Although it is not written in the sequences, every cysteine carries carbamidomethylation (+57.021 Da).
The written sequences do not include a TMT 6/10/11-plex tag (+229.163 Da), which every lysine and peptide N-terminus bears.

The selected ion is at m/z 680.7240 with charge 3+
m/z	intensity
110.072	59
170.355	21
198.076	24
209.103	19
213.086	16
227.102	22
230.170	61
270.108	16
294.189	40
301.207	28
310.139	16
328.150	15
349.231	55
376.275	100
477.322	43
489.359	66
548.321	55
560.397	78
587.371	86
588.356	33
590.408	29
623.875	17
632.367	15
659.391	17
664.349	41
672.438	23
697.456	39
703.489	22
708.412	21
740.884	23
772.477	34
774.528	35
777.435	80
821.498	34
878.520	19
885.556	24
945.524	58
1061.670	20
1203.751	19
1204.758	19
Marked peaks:
376.28,y1
777.44,b5
560.40,y3
489.36,y2
230.17,cleaved tag
110.07,Imm-H
945.52,b7
349.23,y4(2+)
548.32,y8(2+)
664.35,b4
697.46,y4
740.88,b12(2+)
227.10,PE internal
209.10,AH internal
310.14,PET-18 internal
328.15,PET internal
632.37,y10(2+)
Proposed peptide: TEGFLPAPETAHAIK - 99%
Formula: C88[13C]8H152N20[15N]2O26; Calculated mass: 2039.1457 Da; Bonds covered: 7 of 14; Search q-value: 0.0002; From protein: Tryptophan synthase beta chain (trpB, A0ABX6NIE9); Position in protein: 374-388; Taxon: Oceanidesulfovibrio marinus; Precursor neutral mass: 2039.150 Da; Order not fixed by the main ion series: T1-F4, P6-A7, P8-A11

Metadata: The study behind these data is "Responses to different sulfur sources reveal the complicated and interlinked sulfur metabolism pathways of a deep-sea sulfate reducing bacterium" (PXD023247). The sample was obtained from Oceanidesulfovibrio marinus. The protease here was trypsin. Instrument: Q Exactive Plus; fragmentation: HCD.